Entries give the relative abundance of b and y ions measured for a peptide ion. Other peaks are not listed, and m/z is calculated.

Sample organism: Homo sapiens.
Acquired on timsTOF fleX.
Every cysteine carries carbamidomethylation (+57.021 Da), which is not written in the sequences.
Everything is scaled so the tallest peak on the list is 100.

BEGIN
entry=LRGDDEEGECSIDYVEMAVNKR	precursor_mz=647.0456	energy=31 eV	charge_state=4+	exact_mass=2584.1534
m/z: 557.268 | I: 65 b5
m/z: 815.353 | I: 100 b7
m/z: 820.331 | I: 15 b14 2+
m/z: 847.445 | I: 15 y7
m/z: 857.400 | I: 15 y14 2+
m/z: 872.374 | I: 15 b8
m/z: 885.911 | I: 58 y15 2+
m/z: 946.514 | I: 74 y8
m/z: 1001.417 | I: 14 b9
m/z: 1109.577 | I: 42 y9
END

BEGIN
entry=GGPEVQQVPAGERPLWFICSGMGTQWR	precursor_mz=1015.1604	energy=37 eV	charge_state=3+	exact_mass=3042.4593
m/z: 778.366 | I: 13 y6
m/z: 795.400 | I: 52 b8
m/z: 922.420 | I: 35 y8
m/z: 924.973 | I: 58 b17 2+
m/z: 963.489 | I: 13 b10
m/z: 981.515 | I: 61 b18 2+
m/z: 1012.485 | I: 13 y16 2+
m/z: 1020.511 | I: 18 b11
m/z: 1040.996 | I: 91 y17 2+
m/z: 1076.514 | I: 100 y18 2+
m/z: 1082.451 | I: 54 y9
m/z: 1125.041 | I: 81 y19 2+
m/z: 1149.553 | I: 96 b12
m/z: 1174.575 | I: 62 y20 2+
m/z: 1199.078 | I: 39 b22 2+
END

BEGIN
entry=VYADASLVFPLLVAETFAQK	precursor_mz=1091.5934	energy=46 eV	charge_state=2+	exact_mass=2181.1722
m/z: 794.404 | I: 53 y7
m/z: 819.425 | I: 41 b8
m/z: 893.473 | I: 16 y8
m/z: 966.493 | I: 86 b9
m/z: 1006.557 | I: 67 y9
m/z: 1216.694 | I: 100 y11
END

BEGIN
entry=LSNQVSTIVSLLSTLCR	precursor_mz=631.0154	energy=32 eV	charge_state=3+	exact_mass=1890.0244
m/z: 843.457 | I: 21 b8
m/z: 862.482 | I: 21 y7
m/z: 942.525 | I: 17 b9
m/z: 949.514 | I: 100 y8
m/z: 1029.557 | I: 23 b10
m/z: 1048.582 | I: 35 y9
m/z: 1142.642 | I: 50 b11
END

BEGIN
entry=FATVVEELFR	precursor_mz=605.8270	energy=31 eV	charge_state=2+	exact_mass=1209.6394
m/z: 776.383 | I: 100 b7
m/z: 891.493 | I: 82 y7
m/z: 992.541 | I: 57 y8
m/z: 1036.535 | I: 36 b9
m/z: 1063.578 | I: 64 y9
END

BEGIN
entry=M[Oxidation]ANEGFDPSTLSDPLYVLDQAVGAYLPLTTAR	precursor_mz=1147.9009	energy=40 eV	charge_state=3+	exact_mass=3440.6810
m/z: 934.536 | I: 91 y8
m/z: 965.367 | I: 61 b9
m/z: 1005.573 | I: 95 y9
m/z: 1062.594 | I: 54 y10
m/z: 1066.415 | I: 88 b10
m/z: 1161.663 | I: 100 y11
END

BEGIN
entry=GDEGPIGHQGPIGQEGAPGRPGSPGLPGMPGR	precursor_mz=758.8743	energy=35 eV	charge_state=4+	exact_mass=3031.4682
m/z: 736.842 | I: 38 b15 2+
m/z: 763.337 | I: 46 b8
m/z: 845.428 | I: 29 y18 2+
m/z: 881.466 | I: 30 y9
m/z: 891.396 | I: 31 b9
m/z: 909.457 | I: 100 y19 2+
m/z: 937.968 | I: 27 y20 2+
m/z: 948.417 | I: 7 b10
m/z: 968.498 | I: 37 y10
m/z: 1025.520 | I: 33 y11
m/z: 1071.547 | I: 27 y23 2+
m/z: 1122.572 | I: 25 y12
m/z: 1153.549 | I: 6 b25 2+
END

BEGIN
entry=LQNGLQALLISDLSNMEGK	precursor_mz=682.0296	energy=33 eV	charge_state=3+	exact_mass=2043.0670
m/z: 725.394 | I: 14 b7
m/z: 778.376 | I: 17 y7
m/z: 838.478 | I: 4 b8
m/z: 893.403 | I: 7 y8
m/z: 951.562 | I: 10 b9
m/z: 980.435 | I: 100 y9
m/z: 1093.519 | I: 4 y10
m/z: 1206.604 | I: 15 y11
END